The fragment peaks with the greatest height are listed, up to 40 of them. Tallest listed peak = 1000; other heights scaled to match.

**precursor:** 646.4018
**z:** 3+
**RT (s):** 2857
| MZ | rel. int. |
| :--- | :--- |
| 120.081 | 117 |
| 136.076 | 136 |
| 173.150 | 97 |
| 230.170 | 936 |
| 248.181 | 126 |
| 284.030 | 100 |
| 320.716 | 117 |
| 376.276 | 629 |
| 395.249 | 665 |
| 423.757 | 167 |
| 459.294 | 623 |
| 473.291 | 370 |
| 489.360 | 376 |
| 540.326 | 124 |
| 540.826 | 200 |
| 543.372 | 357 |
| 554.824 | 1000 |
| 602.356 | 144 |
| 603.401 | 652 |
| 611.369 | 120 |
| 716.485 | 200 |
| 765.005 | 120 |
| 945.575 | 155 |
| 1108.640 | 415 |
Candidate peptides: {"[+229.1629]-K[+229.1629]SDGVYIINLK[+229.1629]": "firm"}
Mods: a TMT 6/10/11-plex tag on the N-terminus, a TMT 6/10/11-plex tag on K1 and a TMT 6/10/11-plex tag on K11; Elemental formula: C81[13C]12H156N17[15N]3O23; Cleavages seen: 8 of 10; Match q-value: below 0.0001; Protein match: Small ribosomal subunit protein uS2 (rpsa, Q803F6); Location: 42-52; Stretches of unproven order: K1-D3
Peak annotations:
554.824 b6++
230.170 tag ion
395.249 b3++
603.401 y3
376.276 y1
1108.640 b6
489.360 y2
473.291 b5++
716.485 y4
423.757 b4++
945.575 b5
602.356 b7-H2O++
136.076 immonium Y
611.369 b7++

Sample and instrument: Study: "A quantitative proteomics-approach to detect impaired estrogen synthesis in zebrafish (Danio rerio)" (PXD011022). Sample species: Danio rerio. Experimental condition: material: testis; time: 21 days exposure. The proteins underwent trypsin digestion. Measurements were performed with Q Exactive as the instrument.